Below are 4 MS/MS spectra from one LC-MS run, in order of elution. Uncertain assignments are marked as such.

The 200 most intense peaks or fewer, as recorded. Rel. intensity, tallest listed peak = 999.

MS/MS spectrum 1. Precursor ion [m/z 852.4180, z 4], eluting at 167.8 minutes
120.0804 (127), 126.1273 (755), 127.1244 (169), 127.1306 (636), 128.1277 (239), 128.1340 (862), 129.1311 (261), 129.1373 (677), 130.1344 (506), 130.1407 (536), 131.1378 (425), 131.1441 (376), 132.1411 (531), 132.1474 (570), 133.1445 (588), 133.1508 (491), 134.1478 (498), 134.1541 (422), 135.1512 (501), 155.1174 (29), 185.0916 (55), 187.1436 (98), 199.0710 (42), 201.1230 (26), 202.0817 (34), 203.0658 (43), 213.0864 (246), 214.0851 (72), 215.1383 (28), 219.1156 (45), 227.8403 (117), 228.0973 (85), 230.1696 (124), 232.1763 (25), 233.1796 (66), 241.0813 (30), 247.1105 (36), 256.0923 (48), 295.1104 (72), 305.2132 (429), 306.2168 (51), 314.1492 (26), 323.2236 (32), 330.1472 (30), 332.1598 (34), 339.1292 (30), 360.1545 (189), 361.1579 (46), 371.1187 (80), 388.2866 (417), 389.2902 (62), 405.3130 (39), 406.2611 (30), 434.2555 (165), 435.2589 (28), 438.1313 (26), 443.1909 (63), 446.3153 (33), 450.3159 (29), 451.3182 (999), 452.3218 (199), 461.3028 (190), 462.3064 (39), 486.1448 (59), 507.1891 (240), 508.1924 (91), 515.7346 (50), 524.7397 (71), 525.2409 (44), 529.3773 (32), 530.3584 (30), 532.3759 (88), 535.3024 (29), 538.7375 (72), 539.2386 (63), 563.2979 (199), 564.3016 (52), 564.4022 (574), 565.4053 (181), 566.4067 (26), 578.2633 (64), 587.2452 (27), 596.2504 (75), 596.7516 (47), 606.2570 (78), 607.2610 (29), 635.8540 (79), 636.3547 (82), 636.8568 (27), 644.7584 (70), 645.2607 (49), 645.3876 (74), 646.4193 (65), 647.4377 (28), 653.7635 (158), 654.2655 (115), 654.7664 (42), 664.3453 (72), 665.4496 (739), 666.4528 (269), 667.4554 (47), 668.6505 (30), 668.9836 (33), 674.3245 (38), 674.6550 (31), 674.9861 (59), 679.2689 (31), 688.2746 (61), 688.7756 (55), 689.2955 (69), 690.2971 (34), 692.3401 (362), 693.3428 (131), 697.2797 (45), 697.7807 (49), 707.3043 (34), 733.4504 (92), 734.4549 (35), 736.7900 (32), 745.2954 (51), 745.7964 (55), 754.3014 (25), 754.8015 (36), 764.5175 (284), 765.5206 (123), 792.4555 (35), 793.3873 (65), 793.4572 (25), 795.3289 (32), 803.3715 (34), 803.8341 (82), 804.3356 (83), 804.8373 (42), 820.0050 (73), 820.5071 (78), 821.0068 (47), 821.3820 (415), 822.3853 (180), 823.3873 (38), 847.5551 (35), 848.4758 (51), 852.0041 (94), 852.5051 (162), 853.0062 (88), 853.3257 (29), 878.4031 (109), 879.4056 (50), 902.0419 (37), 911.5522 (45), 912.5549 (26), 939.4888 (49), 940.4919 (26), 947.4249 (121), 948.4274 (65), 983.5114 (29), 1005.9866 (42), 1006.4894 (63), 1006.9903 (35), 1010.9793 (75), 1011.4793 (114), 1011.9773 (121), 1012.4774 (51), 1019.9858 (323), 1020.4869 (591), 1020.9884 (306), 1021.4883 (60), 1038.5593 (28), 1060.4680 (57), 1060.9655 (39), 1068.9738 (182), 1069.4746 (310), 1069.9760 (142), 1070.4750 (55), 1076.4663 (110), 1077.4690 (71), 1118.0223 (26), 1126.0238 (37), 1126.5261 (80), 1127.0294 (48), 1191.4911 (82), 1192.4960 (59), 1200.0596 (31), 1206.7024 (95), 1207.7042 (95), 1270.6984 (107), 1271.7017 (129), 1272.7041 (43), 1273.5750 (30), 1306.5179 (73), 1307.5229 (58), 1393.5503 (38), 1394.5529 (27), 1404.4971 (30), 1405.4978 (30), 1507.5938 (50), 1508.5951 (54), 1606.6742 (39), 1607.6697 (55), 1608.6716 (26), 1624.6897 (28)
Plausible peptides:
#1 [+304.2071]-EEEEGS[+79.9663]EDDSNVK[+304.2071]PDFM[+15.9949]VTLK[+304.2071]: 99%
Mass error: +2.1 ppm | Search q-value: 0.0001 | Protein's organism: Homo sapiens
Labelled peaks:
120.0804  Imm-F
126.1273  reporter ion
127.1244  reporter ion
127.1306  reporter ion
128.1277  reporter ion
128.1340  reporter ion
129.1311  reporter ion
129.1373  reporter ion
130.1344  reporter ion
130.1407  reporter ion
131.1378  reporter ion
131.1441  reporter ion
132.1411  reporter ion
132.1474  reporter ion
133.1445  reporter ion
133.1508  reporter ion
134.1478  reporter ion
134.1541  reporter ion
135.1512  reporter ion
185.0916  int PD-28
187.1436  int TL-28
201.1230  int VT
202.0817  int SN
203.0658  int DS
213.0864  int PD
215.1383  int TL
219.1156  int M[+15.9949]V-28
247.1105  int M[+15.9949]V
295.1104  int FM[+15.9949]
305.2132  whole tag
306.2168  whole tag iso1
360.1545  int PDF
361.1579  int PDF iso1
406.2611  a1
434.2555  b1
435.2589  b1 iso1
451.3182  y1
452.3218  y1 iso1
507.1891  int PDFM[+15.9949]
508.1924  int PDFM[+15.9949] iso1
530.3584  int K[+304.2071]P
532.3759  int VK[+304.2071]
535.3024  a2
563.2979  b2
564.3016  b2 iso1
564.4022  y2
565.4053  y2 iso1
566.4067  y2 iso2
606.2570  int PDFM[+15.9949]V
607.2610  int PDFM[+15.9949]V iso1
635.8540  y8^2
636.3547  y8^2 iso1
636.8568  y8^2 iso2
645.3876  int K[+304.2071]PD
646.4193  int NVK[+304.2071]
647.4377  y3-18
664.3453  a3
665.4496  y3
666.4528  y3 iso1
667.4554  y3 iso2
674.3245  b3-18
692.3401  b3
693.3428  b3 iso1
707.3043  int PDFM[+15.9949]VT
733.4504  int SNVK[+304.2071]
734.4549  int SNVK[+304.2071] iso1
764.5175  y4
765.5206  y4 iso1
792.4555  int K[+304.2071]PDF
793.3873  a4
793.4572  int K[+304.2071]PDF iso1
803.3715  b4-18
821.3820  b4
822.3853  b4 iso1
823.3873  b4 iso2
847.5551  y5-64
878.4031  b5
879.4056  b5 iso1
911.5522  y5
912.5549  y5 iso1
947.4249  b6-98
948.4274  b6-98 iso1
1019.9858  b13-98^2
1020.4869  b13-98^2 iso1
1020.9884  b13-98^2 iso2
1021.4883  b13-98^2 iso3
1060.4680  b13-17^2
1060.9655  b13-17^2 iso1
1068.9738  b13^2
1069.4746  b13^2 iso1
1069.9760  b13^2 iso2
1070.4750  b13^2 iso3
1076.4663  b7-98
1077.4690  b7-98 iso1
1126.0238  b15-98^2
1126.5261  b15-98^2 iso1
1127.0294  b15-98^2 iso2
1191.4911  b8-98
1192.4960  b8-98 iso1
1206.7024  y8-64
1207.7042  y8-64 iso1
1270.6984  y8
1271.7017  y8 iso1
1272.7041  y8 iso2
1306.5179  b9-98
1307.5229  b9-98 iso1
1393.5503  b10-98
1394.5529  b10-98 iso1
1404.4971  b9
1405.4978  b9 iso1
1507.5938  b11-98
1508.5951  b11-98 iso1
1606.6742  b12-98
1607.6697  b12-98 iso1
1608.6716  b12-98 iso2

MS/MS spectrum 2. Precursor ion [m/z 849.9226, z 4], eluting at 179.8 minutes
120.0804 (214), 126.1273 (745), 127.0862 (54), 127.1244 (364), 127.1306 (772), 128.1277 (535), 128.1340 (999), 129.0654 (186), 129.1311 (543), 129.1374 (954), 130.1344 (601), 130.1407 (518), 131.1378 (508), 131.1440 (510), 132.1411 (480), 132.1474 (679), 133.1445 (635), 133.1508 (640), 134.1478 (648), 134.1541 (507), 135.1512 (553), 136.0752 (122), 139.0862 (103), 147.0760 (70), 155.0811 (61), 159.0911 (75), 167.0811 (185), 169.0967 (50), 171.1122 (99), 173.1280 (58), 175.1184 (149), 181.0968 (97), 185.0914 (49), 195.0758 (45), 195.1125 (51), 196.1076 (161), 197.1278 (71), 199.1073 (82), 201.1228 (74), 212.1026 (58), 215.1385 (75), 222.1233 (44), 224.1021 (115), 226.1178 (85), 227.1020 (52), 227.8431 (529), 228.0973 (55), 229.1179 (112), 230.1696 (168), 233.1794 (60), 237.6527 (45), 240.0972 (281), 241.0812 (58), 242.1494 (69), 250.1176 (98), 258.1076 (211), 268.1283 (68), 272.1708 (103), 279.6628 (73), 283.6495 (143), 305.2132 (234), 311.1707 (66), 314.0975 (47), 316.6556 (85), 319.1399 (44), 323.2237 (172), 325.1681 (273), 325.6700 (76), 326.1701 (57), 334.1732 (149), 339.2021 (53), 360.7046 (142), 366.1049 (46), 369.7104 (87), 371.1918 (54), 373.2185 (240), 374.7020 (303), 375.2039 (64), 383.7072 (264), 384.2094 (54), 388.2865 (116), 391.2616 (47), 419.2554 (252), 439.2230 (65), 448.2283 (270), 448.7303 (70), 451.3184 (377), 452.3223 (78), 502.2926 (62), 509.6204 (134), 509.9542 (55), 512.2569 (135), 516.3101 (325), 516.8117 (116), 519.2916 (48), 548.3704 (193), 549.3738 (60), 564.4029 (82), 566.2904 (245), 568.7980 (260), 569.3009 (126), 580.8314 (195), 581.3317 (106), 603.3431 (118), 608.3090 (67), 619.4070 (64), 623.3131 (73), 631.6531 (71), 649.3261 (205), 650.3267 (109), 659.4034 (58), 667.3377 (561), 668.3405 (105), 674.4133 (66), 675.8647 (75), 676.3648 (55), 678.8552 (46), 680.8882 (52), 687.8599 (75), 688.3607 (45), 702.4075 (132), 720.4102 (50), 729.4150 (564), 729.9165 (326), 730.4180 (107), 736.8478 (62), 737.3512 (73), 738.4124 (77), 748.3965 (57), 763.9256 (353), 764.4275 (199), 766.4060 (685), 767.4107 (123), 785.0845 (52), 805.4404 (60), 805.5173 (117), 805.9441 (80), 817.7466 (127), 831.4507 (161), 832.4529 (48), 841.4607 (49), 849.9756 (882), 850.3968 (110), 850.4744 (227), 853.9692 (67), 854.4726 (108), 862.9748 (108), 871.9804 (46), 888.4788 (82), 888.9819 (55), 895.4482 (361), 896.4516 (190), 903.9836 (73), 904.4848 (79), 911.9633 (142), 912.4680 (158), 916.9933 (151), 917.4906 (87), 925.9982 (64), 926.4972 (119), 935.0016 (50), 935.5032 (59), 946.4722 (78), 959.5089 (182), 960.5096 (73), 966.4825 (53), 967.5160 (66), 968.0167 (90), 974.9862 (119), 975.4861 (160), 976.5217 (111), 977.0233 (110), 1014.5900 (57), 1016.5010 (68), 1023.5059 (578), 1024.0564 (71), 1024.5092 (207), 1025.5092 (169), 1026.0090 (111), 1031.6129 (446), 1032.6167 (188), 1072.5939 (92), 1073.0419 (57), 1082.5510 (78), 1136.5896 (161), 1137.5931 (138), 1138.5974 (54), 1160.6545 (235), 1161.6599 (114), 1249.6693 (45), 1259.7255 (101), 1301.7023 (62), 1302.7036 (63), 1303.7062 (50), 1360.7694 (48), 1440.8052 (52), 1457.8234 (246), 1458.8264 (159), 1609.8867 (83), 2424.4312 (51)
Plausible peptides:
#1 [+304.2071]-NM[+15.9949]TVEQLLTGS[+79.9663]PTS[+79.9663]PTVEPEK[+304.2071]PTR: 98%
Mass error: +0.9 ppm | Protein's organism: Homo sapiens
Labelled peaks:
126.1273  reporter ion
127.1244  reporter ion
127.1306  reporter ion
128.1277  reporter ion
128.1340  reporter ion
129.1311  reporter ion
129.1374  reporter ion
130.1344  reporter ion
130.1407  reporter ion
131.1378  reporter ion
131.1440  reporter ion
132.1411  reporter ion
132.1474  reporter ion
133.1445  reporter ion
133.1508  reporter ion
134.1478  reporter ion
134.1541  reporter ion
135.1512  reporter ion
175.1184  y1
305.2132  whole tag
326.1701  int VEP
366.1049  int S[+79.9663]PT
371.1918  int EQL
373.2185  y3
391.2616  a1
419.2554  b1
502.2926  b2-64
516.3101  y6^2
516.8117  y6^2 iso1
566.2904  b2
580.8314  y7^2
581.3317  y7^2 iso1
603.3431  b3-64
608.3090  y13^3
649.3261  b3-18
650.3267  b3-18 iso1
659.4034  int PEK[+304.2071]
667.3377  b3
668.3405  b3 iso1
680.8882  y9^2
702.4075  b4-64
720.4102  y10-18^2
729.4150  y10^2
729.9165  y10^2 iso1
730.4180  y10^2 iso2
738.4124  a4
748.3965  b4-18
763.9256  y11-98^2
764.4275  y11-98^2 iso1
766.4060  b4
767.4107  b4 iso1
805.5173  y4
831.4507  b5-64
832.4529  b5-64 iso1
862.9748  y13-98^2
895.4482  b5
896.4516  b5 iso1
911.9633  y13^2
912.4680  y13^2 iso1
946.4722  y14-98^2
959.5089  b6-64
960.5096  b6-64 iso1
974.9862  y15-98^2
975.4861  y15-98^2 iso1
1014.5900  y6-17
1023.5059  b6
1024.5092  b6 iso1
1025.5092  b6 iso2
1031.6129  y6
1032.6167  y6 iso1
1072.5939  b7-64
1136.5896  b7
1137.5931  b7 iso1
1138.5974  b7 iso2
1160.6545  y7
1161.6599  y7 iso1
1249.6693  b8
1259.7255  y8
1360.7694  y9
1440.8052  y10-17
1457.8234  y10
1458.8264  y10 iso1

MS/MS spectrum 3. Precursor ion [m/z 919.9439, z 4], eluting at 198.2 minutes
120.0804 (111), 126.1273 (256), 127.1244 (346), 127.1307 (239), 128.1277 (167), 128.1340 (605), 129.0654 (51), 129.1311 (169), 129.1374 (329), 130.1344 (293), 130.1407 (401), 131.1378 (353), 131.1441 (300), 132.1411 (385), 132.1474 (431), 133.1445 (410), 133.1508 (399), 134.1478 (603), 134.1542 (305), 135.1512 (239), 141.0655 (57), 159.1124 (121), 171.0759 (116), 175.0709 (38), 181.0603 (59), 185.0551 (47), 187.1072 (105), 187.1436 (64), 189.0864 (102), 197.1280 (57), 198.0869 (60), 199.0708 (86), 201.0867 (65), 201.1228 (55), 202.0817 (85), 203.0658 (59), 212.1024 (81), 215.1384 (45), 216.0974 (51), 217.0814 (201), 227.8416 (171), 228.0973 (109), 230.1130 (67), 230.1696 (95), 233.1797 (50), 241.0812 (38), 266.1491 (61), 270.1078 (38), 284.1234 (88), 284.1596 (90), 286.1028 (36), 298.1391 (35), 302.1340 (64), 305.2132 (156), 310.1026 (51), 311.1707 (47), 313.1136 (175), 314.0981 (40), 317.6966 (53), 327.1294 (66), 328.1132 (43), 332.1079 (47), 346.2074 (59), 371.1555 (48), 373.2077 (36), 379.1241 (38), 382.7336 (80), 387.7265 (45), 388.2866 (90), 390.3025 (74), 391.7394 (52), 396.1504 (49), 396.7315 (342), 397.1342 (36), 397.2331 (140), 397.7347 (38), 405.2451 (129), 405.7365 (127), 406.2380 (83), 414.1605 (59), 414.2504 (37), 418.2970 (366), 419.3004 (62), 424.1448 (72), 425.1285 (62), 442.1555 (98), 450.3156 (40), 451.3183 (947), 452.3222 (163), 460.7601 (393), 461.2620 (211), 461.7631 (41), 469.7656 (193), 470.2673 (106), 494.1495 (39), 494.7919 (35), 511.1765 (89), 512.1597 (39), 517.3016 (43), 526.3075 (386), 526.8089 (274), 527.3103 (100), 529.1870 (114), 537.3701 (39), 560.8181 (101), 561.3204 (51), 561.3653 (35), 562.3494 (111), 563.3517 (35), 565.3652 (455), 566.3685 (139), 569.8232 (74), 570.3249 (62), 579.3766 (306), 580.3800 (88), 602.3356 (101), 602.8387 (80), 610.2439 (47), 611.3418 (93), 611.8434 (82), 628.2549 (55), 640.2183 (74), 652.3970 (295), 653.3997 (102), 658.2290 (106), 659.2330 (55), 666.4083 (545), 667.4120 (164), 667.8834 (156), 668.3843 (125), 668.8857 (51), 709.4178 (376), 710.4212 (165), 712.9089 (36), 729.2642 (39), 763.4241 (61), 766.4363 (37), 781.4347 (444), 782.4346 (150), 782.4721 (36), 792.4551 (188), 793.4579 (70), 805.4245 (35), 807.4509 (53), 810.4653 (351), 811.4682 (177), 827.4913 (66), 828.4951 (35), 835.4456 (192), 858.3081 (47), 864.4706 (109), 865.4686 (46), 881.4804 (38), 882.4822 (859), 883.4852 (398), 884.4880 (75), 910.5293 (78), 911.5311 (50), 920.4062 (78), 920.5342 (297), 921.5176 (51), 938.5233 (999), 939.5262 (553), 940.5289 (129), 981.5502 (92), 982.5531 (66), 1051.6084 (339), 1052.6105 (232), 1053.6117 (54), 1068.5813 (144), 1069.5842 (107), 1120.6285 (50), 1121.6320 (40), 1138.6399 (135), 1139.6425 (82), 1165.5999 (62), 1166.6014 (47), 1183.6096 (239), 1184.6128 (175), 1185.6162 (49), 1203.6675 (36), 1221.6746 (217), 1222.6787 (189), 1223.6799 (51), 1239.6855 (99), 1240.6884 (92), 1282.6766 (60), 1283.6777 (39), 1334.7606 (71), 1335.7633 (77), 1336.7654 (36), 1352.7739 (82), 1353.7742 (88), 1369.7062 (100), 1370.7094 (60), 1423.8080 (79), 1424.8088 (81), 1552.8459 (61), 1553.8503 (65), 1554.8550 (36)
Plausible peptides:
#1 [+304.2071]-LFSGTQISTIAESEDS[+79.9663]QESVDSVTDSQK[+304.2071]: 45%
#2 [+304.2071]-LFSGTQISTIAES[+79.9663]EDSQESVDSVTDSQK[+304.2071]: 45%
#3 [+304.2071]-LFSGTQISTIAESEDSQES[+79.9663]VDSVTDSQK[+304.2071]: 5%
These differ only in where the modification sits.
Labelled peaks for the first candidate:
120.0804  Imm-F
126.1273  reporter ion
127.1244  reporter ion
127.1307  reporter ion
128.1277  reporter ion
128.1340  reporter ion
129.1311  reporter ion
129.1374  reporter ion
130.1344  reporter ion
130.1407  reporter ion
131.1378  reporter ion
131.1441  reporter ion
132.1411  reporter ion
132.1474  reporter ion
133.1445  reporter ion
133.1508  reporter ion
134.1478  reporter ion
134.1542  reporter ion
135.1512  reporter ion
159.1124  int SV-28
171.0759  int ST-18
175.0709  int DS-28
185.0551  int DS-18
187.1072  int SV
187.1436  int TI-28
189.0864  int ST
197.1280  int TI-18
198.0869  int SQ-18
199.0708  int ES-18
201.0867  int AE
201.1228  int IS
203.0658  int DS
212.1024  int TQ-18
215.1384  int TI
216.0974  int SQ
217.0814  int ES
230.1130  int TQ
284.1234  int SVD-18
302.1340  int SVD
305.2132  whole tag
314.0981  int SED-18
332.1079  int SED
373.2077  int STIA
390.3025  a1
418.2970  b1
419.3004  b1 iso1
451.3183  y1
452.3222  y1 iso1
537.3701  a2
561.3653  y2-18
562.3494  y2-17
563.3517  y2-17 iso1
565.3652  b2
566.3685  b2 iso1
579.3766  y2
580.3800  y2 iso1
652.3970  b3
653.3997  b3 iso1
666.4083  y3
667.4120  y3 iso1
709.4178  b4
710.4212  b4 iso1
763.4241  y4-18
781.4347  y4
782.4346  y4 iso1
782.4721  a5
792.4551  b5-18
793.4579  b5-18 iso1
810.4653  b5
811.4682  b5 iso1
864.4706  y5-18
865.4686  y5-18 iso1
882.4822  y5
883.4852  y5 iso1
884.4880  y5 iso2
910.5293  a6
911.5311  a6 iso1
938.5233  b6
939.5262  b6 iso1
940.5289  b6 iso2
981.5502  y6
982.5531  y6 iso1
1051.6084  b7
1052.6105  b7 iso1
1053.6117  b7 iso2
1068.5813  y7
1069.5842  y7 iso1
1120.6285  b8-18
1121.6320  b8-18 iso1
1138.6399  b8
1139.6425  b8 iso1
1165.5999  y8-18
1166.6014  y8-18 iso1
1183.6096  y8
1184.6128  y8 iso1
1185.6162  y8 iso2
1221.6746  b9-18
1222.6787  b9-18 iso1
1223.6799  b9-18 iso2
1239.6855  b9
1240.6884  b9 iso1
1282.6766  y9
1283.6777  y9 iso1
1334.7606  b10-18
1335.7633  b10-18 iso1
1336.7654  b10-18 iso2
1352.7739  b10
1353.7742  b10 iso1
1369.7062  y10
1370.7094  y10 iso1
1423.8080  b11
1424.8088  b11 iso1
1552.8459  b12
1553.8503  b12 iso1
1554.8550  b12 iso2

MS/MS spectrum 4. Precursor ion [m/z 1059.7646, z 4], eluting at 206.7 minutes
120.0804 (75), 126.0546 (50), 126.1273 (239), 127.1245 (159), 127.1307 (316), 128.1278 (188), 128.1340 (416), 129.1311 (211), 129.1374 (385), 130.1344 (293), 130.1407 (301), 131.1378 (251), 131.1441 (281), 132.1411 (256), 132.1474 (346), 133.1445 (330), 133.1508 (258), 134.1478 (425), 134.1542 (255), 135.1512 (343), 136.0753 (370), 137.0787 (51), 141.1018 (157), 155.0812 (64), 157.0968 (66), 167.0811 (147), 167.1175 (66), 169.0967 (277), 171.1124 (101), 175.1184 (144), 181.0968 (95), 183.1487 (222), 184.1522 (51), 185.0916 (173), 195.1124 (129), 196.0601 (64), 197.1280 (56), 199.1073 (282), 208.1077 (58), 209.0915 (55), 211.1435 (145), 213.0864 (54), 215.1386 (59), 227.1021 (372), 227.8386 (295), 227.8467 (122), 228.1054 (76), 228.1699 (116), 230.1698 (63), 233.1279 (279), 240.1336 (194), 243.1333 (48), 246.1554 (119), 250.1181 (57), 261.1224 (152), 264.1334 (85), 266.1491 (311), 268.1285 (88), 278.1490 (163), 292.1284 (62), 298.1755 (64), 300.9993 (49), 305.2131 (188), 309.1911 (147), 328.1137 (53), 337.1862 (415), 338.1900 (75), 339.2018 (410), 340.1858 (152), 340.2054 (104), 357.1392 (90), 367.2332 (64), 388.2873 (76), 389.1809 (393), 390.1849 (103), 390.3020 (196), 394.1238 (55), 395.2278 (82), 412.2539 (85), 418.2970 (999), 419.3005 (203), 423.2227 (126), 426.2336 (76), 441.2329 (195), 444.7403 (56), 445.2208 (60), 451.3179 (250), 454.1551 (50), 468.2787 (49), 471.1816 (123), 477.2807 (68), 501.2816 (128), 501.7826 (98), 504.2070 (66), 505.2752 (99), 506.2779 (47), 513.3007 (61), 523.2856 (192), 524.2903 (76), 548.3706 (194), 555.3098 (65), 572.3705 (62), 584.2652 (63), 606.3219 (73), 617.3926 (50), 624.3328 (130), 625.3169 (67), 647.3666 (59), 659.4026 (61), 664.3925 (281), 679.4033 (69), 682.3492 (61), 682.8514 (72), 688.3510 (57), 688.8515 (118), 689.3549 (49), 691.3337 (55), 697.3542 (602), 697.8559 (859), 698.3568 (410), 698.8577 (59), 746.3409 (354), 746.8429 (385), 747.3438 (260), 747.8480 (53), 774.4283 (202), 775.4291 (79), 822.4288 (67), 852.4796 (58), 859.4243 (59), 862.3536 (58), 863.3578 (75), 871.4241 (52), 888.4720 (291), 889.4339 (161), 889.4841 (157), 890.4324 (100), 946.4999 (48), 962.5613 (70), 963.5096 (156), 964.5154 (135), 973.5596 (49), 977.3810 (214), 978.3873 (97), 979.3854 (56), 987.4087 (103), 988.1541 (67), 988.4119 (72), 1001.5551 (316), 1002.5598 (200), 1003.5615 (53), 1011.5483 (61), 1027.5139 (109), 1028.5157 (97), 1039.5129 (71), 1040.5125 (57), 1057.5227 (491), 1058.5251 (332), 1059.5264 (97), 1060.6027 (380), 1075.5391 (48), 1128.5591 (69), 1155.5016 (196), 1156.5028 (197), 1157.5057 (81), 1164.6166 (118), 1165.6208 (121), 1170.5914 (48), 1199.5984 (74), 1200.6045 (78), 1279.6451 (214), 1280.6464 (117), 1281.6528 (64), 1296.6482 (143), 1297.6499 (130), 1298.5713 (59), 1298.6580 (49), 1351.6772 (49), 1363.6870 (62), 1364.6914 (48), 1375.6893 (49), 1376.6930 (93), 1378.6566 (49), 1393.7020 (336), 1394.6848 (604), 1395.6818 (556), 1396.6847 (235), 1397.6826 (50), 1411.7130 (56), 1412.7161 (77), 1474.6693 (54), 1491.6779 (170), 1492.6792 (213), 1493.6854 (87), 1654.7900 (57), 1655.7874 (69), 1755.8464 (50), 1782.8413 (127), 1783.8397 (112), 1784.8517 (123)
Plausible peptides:
#1 [+304.2071]-LPGSDNLYDDPYQPEITPSPLQPPAAPAPTS[+79.9663]TTSSAR: 25%
#2 [+304.2071]-LPGSDNLYDDPYQPEITPSPLQPPAAPAPT[+79.9663]STTSSAR: 15%
#3 [+304.2071]-LPGSDNLYDDPYQPEITPSPLQPPAAPAPTSTTS[+79.9663]SAR: 15%
#4 [+304.2071]-LPGSDNLYDDPYQPEITPSPLQPPAAPAPTST[+79.9663]TSSAR: 10%
These differ only in where the modification sits.
Labelled peaks for the first candidate:
126.1273  reporter ion
127.1245  reporter ion
127.1307  reporter ion
128.1278  reporter ion
128.1340  reporter ion
129.1311  reporter ion
129.1374  reporter ion
130.1344  reporter ion
130.1407  reporter ion
131.1378  reporter ion
131.1441  reporter ion
132.1411  reporter ion
132.1474  reporter ion
133.1445  reporter ion
133.1508  reporter ion
134.1478  reporter ion
134.1542  reporter ion
135.1512  reporter ion
136.0753  Imm-Y
137.0787  Imm-Y iso1
175.1184  y1
240.1336  int PAA
246.1554  y2
266.1491  int PPA
298.1755  int SPL
305.2131  whole tag
328.1137  int DDP
337.1862  int PPAA
338.1900  int PPAA iso1
339.2018  int PLQ
340.1858  int PEI
340.2054  int PLQ iso1
357.1392  int PGSD
389.1809  int PYQ
390.1849  int PYQ iso1
390.3020  a1
394.1238  int YDD
395.2278  int PSPL
418.2970  b1
419.3005  b1 iso1
426.2336  int SPLQ
441.2329  int PEIT
445.2208  y9-98^2
471.1816  int PGSDN
504.2070  int DPYQ
505.2752  int PPAAPA
506.2779  int PPAAPA iso1
523.2856  int PSPLQ
524.2903  int PSPLQ iso1
572.3705  b3
584.2652  int PGSDNL
625.3169  int PEITPS
659.4026  b4
691.3337  y7-98
697.3542  y15-98^2
697.8559  y15-98^2 iso1
698.3568  y15-98^2 iso2
698.8577  y15-98^2 iso3
746.3409  y15^2
746.8429  y15^2 iso1
747.3438  y15^2 iso2
747.8480  y15^2 iso3
774.4283  b5
775.4291  b5 iso1
888.4720  b6
889.4339  y9-98
890.4324  y9-98 iso1
973.5596  a7
987.4087  y9
988.4119  y9 iso1
1001.5551  b7
1002.5598  b7 iso1
1003.5615  b7 iso2
1057.5227  y11-98
1058.5251  y11-98 iso1
1059.5264  y11-98 iso2
1128.5591  y12-98
1155.5016  y11
1156.5028  y11 iso1
1157.5057  y11 iso2
1164.6166  b8
1165.6208  b8 iso1
1199.5984  y13-98
1200.6045  y13-98 iso1
1279.6451  b9
1280.6464  b9 iso1
1281.6528  b9 iso2
1296.6482  y14-98
1297.6499  y14-98 iso1
1298.6580  y14-98 iso2
1393.7020  y15-98
1491.6779  y15
1492.6792  y15 iso1
1493.6854  y15 iso2
1654.7900  b12
1655.7874  b12 iso1
1782.8413  b13
1783.8397  b13 iso1
1784.8517  b13 iso2

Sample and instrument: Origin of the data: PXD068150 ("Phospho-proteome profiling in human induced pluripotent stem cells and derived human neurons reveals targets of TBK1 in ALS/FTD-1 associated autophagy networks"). Organism(s): Homo sapiens. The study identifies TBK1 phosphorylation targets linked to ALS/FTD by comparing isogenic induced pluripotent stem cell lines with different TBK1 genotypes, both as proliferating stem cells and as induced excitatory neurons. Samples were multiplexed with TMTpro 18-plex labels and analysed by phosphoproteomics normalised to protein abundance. The sample: method: TMTpro 18-plex, Orbitrap HCD MS2. Enzyme: trypsin. Ion dissociation was performed by HCD.